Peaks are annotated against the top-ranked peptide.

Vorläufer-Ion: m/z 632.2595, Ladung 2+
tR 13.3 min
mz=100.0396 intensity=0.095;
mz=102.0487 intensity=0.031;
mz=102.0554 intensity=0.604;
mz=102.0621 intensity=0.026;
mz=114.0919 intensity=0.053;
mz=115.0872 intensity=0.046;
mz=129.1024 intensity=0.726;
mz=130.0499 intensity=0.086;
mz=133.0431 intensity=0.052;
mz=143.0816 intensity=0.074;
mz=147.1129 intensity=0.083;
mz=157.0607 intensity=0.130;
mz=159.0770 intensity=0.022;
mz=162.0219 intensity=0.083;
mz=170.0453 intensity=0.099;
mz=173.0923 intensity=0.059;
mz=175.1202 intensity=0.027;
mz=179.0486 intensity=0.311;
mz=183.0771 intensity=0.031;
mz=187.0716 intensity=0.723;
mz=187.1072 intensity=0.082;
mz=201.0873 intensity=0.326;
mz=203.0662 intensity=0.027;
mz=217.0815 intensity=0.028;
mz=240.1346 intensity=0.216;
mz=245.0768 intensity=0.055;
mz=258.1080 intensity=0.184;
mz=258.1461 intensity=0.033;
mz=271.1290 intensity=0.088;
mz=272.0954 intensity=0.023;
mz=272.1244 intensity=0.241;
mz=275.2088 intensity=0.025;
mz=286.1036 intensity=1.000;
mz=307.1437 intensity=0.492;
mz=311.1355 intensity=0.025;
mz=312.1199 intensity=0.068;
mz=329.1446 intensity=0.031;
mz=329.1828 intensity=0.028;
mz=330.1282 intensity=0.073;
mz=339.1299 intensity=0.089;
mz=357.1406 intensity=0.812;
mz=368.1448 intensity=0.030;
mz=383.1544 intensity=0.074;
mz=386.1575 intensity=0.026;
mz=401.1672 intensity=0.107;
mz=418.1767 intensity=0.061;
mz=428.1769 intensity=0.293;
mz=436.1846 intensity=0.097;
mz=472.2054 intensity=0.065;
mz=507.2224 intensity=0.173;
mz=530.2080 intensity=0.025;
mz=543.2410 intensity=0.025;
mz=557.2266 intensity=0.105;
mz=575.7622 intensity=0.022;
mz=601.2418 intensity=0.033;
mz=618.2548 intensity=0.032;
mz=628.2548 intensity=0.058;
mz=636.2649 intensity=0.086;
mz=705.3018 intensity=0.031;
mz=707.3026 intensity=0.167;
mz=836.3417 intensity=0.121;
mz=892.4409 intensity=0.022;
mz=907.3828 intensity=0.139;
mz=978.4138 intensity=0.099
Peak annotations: b1 at 100.0396, imm. E at 102.0554, int(AA-CO) at 115.0872, imm. C(cam) at 133.0431, int(AA) at 143.0816, b2 at 157.0607, int(GE-CO) at 159.0770, int(EA-CO) at 173.0923, y1 at 179.0486, int(EA-H2O) at 183.0771, int(GE) at 187.0716, int(EA) at 201.0873, int(EK-H2O) at 240.1346, a3 at 258.1080, int(EK) at 258.1461, int(EAA) at 272.1244, b3 at 286.1036, y2 at 307.1437, int(EAE-H2O) at 312.1199, a4 at 329.1446, int(AEK) at 329.1828, int(EAE) at 330.1282, b4-H2O at 339.1299, b4 at 357.1406, int(EAAE) at 401.1672, y3-H2O at 418.1767, b5 at 428.1769, y3 at 436.1846, y4 at 507.2224, b11 2+ at 543.2410, y5-H2O at 618.2548, b7 at 628.2548, y5 at 636.2649, y6 at 707.3026, y7 at 836.3417, y8 at 907.3828, y9 at 978.4138
First choice: [Acetyl]-GGEAAEAEAEKC[Carbamidomethyl] (secure, 99%)
Formula: C49H78N14O23S
Calculated mass: 1262.5085 Da
Protein match: Metallothionein-3 (MT3, P25713)
Species: Homo sapiens
Residues whose order the peaks leave open: none

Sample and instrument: The material is from Homo sapiens. Recorded for this sample: run type: fraction series; material: post-mortem brain tissue; clinical group: dementia; fraction: ERLIC fraction 20. The fragmentation method was HCD.